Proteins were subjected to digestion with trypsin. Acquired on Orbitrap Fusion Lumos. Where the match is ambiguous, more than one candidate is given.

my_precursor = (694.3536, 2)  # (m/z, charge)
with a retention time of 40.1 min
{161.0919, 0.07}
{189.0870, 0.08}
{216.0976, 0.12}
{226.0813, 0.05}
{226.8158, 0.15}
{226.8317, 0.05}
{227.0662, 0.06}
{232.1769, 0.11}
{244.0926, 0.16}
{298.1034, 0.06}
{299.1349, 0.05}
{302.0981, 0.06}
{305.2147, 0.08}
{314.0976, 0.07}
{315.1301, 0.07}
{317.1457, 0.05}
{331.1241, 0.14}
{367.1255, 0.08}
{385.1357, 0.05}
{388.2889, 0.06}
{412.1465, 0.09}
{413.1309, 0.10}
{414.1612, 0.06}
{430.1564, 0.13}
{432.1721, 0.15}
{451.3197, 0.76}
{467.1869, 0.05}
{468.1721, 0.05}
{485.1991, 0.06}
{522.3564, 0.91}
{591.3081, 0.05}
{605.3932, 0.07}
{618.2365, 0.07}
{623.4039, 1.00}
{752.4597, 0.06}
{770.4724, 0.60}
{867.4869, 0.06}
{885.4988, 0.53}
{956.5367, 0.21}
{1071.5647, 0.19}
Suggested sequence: TSQDADFTAK[TMTpro] (0.99)
Intensity explained: 85%
Backbone bonds with an ion: 8 of 9
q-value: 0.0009
Residues the ladder does not order: T1-S2
Peak labels: a2 161.0919 | b2 189.0870 | int(SQ) 216.0976 | int(QD) 244.0926 | b3-H2O 299.1349 | int(DAD) 302.0981 | tag ion 305.2147 | int(QDA) 315.1301 | b3 317.1457 | int(SQD) 331.1241 | b4-H2O 414.1612 | int(QDAD) 430.1564 | b4 432.1721 | y1 451.3197 | b5-H2O 485.1991 | y2 522.3564 | y8-H2O 2+ 591.3081 | y3-H2O 605.3932 | b6 618.2365 | y3 623.4039 | y4-H2O 752.4597 | y4 770.4724 | y5-H2O 867.4869 | y5 885.4988 | y6 956.5367 | y7 1071.5647